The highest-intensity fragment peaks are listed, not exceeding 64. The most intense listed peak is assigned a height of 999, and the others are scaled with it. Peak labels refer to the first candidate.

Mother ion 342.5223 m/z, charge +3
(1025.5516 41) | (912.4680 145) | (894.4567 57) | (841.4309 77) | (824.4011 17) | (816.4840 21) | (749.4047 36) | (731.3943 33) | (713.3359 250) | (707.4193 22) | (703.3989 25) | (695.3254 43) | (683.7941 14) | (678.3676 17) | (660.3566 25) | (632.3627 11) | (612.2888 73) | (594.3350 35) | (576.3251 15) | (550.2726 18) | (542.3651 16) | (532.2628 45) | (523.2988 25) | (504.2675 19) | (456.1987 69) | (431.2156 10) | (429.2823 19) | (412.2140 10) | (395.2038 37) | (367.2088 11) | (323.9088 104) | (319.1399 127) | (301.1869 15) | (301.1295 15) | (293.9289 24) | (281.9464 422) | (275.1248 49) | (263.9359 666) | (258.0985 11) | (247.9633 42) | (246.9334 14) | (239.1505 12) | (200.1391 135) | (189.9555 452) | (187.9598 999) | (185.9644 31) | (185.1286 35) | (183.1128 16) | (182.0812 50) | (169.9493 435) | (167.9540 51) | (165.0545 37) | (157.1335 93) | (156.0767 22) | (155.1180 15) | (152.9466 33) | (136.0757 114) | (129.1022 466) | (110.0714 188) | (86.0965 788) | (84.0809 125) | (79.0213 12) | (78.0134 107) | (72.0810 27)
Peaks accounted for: y_1 = 182.0812 | y_2 = 319.1399 | y_3 = 456.1987 | y_5 = 612.2888 | y_6 = 713.3359 | y_7 = 841.4309 | y_8 = 912.4680 | b_2 = 185.1286 | b_7 = 707.4193 | y_2-H2O = 301.1295 | y_6-H2O = 695.3254 | y_7-NH3 = 824.4011 | y_7-H2O^2+ = 412.2140 | y_8-H2O = 894.4567 | a_2 = 157.1335 | precursor = 1025.5516 | int(AKT) = 301.1869 | int(TGVH) = 395.2038 | int(GVHH) = 431.2156 | V immonium = 72.0810 | K-NH3 immonium = 84.0809 | L/I immonium = 86.0965 | H immonium = 110.0714 | Y immonium = 136.0757
Candidates, best first: {"LAKTGVHHY": 0.99}
Modified residues: none; Molecular formula: C47H72N14O12; Precursor error: -0.3 ppm; Intensity explained: 35%; Bonds covered: 7 of 8; Protein match: Large ribosomal subunit protein eL30 (RPL30, P62888); Location: 66-74; Taxon: Homo sapiens; Precursor neutral mass: 1024.545 Da

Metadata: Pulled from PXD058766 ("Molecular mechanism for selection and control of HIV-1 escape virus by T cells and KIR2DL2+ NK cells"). The study's record names Homo sapiens and Human immunodeficiency virus 1. The study examines how HLA-C*12:02-restricted CD8+ T cells select an HIV-1 Pol escape mutant (PolV472A) and how KIR2DL2+ NK cells recognise cells infected with it. HLA class I immunopeptidomes were profiled from CD4.221-C*12:02 cells infected with wild-type NL4-3 or the PolV472A mutant virus, each sample split into odd and even HPLC fraction pools. Recorded for this sample: strain: CD4.221-C*12:02; material: B lymphoblastoid cells; treatment: HIV-1 NL4-3 PolV472A infection; genotype: virus Pol V472A mutant; time: 3 days post infection; extract: HLA class I peptides (W6/32 immunoprecipitation); fraction: odd fraction pool. Protease digestion: not performed. Instrument for these spectra: Q Exactive HF.